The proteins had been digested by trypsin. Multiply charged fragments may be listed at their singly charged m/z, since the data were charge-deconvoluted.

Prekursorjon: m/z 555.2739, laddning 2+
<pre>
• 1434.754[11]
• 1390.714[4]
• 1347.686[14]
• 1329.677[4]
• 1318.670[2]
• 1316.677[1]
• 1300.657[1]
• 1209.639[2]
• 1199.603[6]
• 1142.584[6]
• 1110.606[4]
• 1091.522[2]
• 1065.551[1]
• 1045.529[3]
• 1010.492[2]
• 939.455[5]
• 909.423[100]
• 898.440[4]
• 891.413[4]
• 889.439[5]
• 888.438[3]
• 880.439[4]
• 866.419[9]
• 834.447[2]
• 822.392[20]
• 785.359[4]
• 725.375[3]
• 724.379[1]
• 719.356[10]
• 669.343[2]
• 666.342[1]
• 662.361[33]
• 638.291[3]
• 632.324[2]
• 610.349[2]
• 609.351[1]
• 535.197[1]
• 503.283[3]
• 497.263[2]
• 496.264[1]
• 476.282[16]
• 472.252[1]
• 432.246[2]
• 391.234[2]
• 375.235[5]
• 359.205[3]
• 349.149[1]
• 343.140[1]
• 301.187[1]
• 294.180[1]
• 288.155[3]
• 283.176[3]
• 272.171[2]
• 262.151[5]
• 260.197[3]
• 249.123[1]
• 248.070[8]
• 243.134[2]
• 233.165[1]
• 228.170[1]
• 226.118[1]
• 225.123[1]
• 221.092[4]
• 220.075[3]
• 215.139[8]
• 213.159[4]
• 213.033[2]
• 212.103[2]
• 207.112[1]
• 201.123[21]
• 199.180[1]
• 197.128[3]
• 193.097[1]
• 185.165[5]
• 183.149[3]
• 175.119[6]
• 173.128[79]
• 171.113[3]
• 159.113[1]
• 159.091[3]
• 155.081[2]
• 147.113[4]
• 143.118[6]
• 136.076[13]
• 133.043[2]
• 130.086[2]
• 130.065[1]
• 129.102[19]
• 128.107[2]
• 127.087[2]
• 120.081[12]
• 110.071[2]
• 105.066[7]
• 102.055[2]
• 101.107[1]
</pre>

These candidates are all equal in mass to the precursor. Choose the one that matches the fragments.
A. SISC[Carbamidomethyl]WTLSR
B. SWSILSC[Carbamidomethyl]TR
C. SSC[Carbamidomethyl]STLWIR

A fits best.

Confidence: 0.99
Assigned peaks: 909.423 [y(7)], 173.128 [a(2)], 662.361 [y(5)], 201.123 [b(2)], 822.392 [y(6)], 476.282 [y(4)], 215.139 [int TL], 248.070 [int SC[Carbamidomethyl]], 175.119 [y(1)], 262.151 [y(2)], 375.235 [y(3)], 891.413 [y(7)-H2O], 288.155 [b(3)], 220.075 [int SC[Carbamidomethyl]-CO], 159.091 [imm W], 197.128 [int TL-H2O], 133.043 [imm C(cam)], 535.197 [int SC[Carbamidomethyl]WT]